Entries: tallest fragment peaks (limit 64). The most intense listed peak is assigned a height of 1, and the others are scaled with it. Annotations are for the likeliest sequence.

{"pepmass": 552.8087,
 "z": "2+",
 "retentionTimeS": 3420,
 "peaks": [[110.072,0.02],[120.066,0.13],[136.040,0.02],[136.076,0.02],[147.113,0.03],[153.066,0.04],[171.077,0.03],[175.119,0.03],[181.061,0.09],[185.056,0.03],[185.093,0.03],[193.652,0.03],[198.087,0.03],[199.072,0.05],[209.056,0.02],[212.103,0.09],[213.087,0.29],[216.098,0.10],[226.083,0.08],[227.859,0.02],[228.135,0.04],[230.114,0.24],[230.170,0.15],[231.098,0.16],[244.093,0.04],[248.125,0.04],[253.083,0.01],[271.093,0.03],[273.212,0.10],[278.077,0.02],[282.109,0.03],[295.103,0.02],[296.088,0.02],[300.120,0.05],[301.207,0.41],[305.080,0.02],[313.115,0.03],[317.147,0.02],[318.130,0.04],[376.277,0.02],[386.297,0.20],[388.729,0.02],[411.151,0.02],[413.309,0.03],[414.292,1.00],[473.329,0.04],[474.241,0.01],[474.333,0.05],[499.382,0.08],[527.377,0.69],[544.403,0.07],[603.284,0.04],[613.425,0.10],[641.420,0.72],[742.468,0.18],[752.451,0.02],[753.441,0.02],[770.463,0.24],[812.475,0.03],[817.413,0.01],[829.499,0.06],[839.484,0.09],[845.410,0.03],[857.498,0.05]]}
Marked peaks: 414.292 b2 | 641.420 b4 | 527.377 b3 | 301.207 b1 | 230.114 y2-H2O | 770.463 b5 | 386.297 a2 | 742.468 a5 | 231.098 y2-NH3 | 230.170 tag ion | 120.066 y1 | 216.098 internal SQ | 613.425 a4 | 273.212 a1 | 839.484 b6-H2O | 226.083 internal NE-H2O | 499.382 a3 | 829.499 a6 | 857.498 b6 | 244.093 internal NE | 228.135 internal LN | 248.125 y2 | 318.130 y3-NH3 | 198.087 internal SQ-H2O | 317.147 y3-H2O | 752.451 b5-H2O | 753.441 b5-NH3
Suggested sequence: [TMT6plex]-AILNESQT, probability 0.99
Molecular formula: C44[13C]4H82N11[15N]O17
Intensity explained: 77%
Backbone bonds with an ion: 7 of 7
Source protein: ATP-dependent zinc metalloprotease YME1L (YME1L, F3YDF1)
Protein positions: 733-740
Species: Drosophila melanogaster
Residues whose order the peaks leave open: none

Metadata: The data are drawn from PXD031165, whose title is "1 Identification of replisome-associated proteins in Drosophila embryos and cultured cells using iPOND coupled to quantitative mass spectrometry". Sample origin: Drosophila melanogaster. Sample conditions: extract: iPOND streptavidin pull-down of EdU-labelled nascent chromatin; multiplexed conditions: EdU pulse and thymidine chase replicates. Proteolysis: trypsin. These are HCD spectra.